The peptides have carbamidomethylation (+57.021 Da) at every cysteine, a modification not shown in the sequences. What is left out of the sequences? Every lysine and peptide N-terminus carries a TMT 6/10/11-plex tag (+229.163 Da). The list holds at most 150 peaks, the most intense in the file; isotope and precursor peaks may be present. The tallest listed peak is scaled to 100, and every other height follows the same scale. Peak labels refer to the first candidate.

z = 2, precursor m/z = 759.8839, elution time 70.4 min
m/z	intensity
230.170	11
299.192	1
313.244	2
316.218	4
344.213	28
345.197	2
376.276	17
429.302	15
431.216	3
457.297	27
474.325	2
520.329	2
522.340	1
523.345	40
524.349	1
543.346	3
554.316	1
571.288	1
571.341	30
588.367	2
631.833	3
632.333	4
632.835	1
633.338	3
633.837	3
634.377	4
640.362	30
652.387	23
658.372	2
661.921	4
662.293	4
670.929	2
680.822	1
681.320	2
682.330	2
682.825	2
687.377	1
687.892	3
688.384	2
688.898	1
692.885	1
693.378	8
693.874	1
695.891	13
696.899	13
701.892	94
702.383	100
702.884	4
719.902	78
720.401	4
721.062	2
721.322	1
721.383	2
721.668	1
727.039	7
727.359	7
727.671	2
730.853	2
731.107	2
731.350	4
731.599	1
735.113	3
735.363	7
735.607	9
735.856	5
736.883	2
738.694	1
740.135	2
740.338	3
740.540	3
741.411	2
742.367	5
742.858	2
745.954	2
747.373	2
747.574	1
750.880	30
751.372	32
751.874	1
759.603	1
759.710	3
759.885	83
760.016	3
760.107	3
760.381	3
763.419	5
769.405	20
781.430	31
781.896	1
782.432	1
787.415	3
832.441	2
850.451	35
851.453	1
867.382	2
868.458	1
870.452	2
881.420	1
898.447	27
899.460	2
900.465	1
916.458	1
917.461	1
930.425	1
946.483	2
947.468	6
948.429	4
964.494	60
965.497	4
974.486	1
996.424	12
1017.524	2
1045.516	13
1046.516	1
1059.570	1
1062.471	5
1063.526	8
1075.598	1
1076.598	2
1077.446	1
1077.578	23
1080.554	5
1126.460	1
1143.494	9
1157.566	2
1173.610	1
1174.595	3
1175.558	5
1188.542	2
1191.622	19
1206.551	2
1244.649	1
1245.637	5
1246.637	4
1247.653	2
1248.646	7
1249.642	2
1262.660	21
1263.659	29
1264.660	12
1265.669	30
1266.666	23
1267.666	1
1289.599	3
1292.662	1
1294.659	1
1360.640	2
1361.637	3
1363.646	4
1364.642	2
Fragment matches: 230.170 whole tag | 316.218 a1 | 344.213 b1 | 376.276 y1 | 429.302 a2 | 457.297 b2 | 523.345 y2 | 524.349 y2 M+1 | 543.346 a3 | 554.316 b3-17 | 571.341 b3 | 634.377 y3-18 | 640.362 b4-98 | 652.387 y3 | 750.880 prec-18^2 | 751.372 prec-17^2 | 751.874 prec-17^2 M+1 | 759.885 prec^2 | 760.381 prec^2 M+1 | 763.419 y4-18 | 769.405 b5-98 | 781.430 y4 | 782.432 y4 M+1 | 850.451 y5-98 | 851.453 y5-98 M+1 | 867.382 b5 | 898.447 b6-98 | 930.425 y5-18 | 948.429 y5 | 964.494 y6-98 | 965.497 y6-98 M+1 | 996.424 b6 | 1045.516 b7-98 | 1046.516 b7-98 M+1 | 1062.471 y6 | 1077.578 y7-98 | 1126.460 b7-17 | 1143.494 b7 | 1175.558 y7
Peptide call: NINS[+79.9663]EEFK 99%
Molecular formula: C58[13C]8H106N13[15N]2O23P | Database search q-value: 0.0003 | From protein: Basal complex transmembrane protein 2 (PF3D7_0704100, C0H4K4) | Protein positions: 2897-2904 | Taxon: Plasmodium falciparum | Observed mass: 1517.753 Da

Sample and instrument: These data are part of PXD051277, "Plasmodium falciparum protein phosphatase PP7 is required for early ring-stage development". The sample was obtained from Plasmodium falciparum 3D7. Saponin-lysed schizont pellets, urea lysis, LysC/trypsin digestion, TMT10plex labelling and pooling, SMOAC (TiO2 then Fe-NTA) phosphopeptide enrichment, basic reversed-phase fractionation; Orbitrap Eclipse with HCD MS2 or SPS-MS3 acquisition. Conditions of this sample: strain: 3D7 DiCre PP7-HA:loxP; material: schizonts (saponin-lysed parasite pellet); medium: RPMI 1640 with Albumax II in human erythrocytes; extract: SMOAC phosphopeptide enrichment, basic reversed-phase fractionation; tmt channels: vehicle (DMSO) vs rapamycin-induced PP7 disruption, 5 each; fraction: fraction 4. The digestion used trypsin. Fragment spectra were generated by CID and measured on Orbitrap Eclipse.